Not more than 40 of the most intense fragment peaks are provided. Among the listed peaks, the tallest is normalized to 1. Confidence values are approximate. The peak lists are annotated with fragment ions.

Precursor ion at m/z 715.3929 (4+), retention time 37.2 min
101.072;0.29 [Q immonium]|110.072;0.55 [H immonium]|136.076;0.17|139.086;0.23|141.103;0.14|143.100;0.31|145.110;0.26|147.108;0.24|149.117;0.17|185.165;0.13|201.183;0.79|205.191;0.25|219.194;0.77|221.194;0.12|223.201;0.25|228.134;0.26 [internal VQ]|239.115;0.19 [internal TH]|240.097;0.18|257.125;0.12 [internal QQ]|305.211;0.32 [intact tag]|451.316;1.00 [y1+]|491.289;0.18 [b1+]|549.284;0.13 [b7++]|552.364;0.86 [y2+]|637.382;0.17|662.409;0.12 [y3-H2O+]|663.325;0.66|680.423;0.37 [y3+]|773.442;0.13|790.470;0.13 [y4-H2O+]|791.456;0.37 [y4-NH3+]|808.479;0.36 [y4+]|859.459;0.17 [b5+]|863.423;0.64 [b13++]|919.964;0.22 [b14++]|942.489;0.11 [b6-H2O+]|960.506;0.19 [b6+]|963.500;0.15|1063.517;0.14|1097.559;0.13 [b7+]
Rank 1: [iTRAQ8plex]-WGDPVTHVLDDGELLVQQTK[iTRAQ8plex] (99%)
Molecular formula: C114[13C]14H204N32[15N]2O39; Mass error: -0.4 ppm; Intensity explained: 56%; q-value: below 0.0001; Order not shown by the fragments: G2-V5, V8-E13, L15-V16

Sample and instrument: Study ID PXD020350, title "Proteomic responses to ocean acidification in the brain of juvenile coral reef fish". The sample material stems from Acanthochromis polyacanthus. The study examines how elevated CO2 (short-term, long-term developmental and inter-generational exposure) affects the brain proteome of 5-week-old juvenile spiny damselfish whose parents were either behaviourally sensitive or tolerant to elevated CO2. Pools of three brains per treatment and parental phenotype were labelled with iTRAQ 8-plex, giving two experiments (two family lines) each mixing four CO2 treatments for two parental phenotypes. Conditions of this sample: material: whole brain; time: juvenile, 5 weeks old; extract: protein, tryptic peptides, SCX fractionated; mixed channels: control and elevated CO2 (short-term, long-term, inter-generational) for sensitive and tolerant parental phenotypes. Digestion of the proteins employed trypsin. Instrument of acquisition: Q Exactive HF.